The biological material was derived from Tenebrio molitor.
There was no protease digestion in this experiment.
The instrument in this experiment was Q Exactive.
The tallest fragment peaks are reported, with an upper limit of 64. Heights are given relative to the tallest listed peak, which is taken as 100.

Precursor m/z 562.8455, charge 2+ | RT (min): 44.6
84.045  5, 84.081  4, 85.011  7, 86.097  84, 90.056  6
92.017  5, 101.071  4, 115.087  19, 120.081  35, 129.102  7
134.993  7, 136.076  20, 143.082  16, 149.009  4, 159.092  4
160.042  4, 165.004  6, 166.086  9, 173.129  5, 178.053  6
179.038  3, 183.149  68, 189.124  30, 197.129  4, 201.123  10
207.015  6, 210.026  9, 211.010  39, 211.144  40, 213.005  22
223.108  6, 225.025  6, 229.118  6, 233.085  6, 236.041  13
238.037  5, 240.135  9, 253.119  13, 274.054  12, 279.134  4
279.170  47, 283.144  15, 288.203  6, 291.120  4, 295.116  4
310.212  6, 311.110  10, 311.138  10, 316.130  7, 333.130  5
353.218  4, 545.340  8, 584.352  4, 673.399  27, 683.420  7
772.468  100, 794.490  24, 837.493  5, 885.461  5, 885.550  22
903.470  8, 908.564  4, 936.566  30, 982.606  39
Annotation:
  90.056 y1 +A
  189.124 y2 +V
  545.340 y5 +RTV
  673.399 y6 +Q
  772.468 y7 +V
  885.550 y8 +I
  982.606 y9 +P
  143.082 b2 +AA
  240.135 b3 +P
  353.218 b4 +I
  837.493 b8
  936.566 b9 +V
  115.087 a2
  908.564 a9
  173.129 internal-TV-CO
  183.149 internal-PI-CO
  201.123 internal-TV
  211.144 internal-PI
  310.212 internal-PIV
  84.045 imm(Q-NH3)
  86.097 imm(L/I)
  101.071 imm(Q)
Best hit: AAPIVQRTVVA
Conf.: almost certain
Modifications: none | Organism: Tenebrio molitor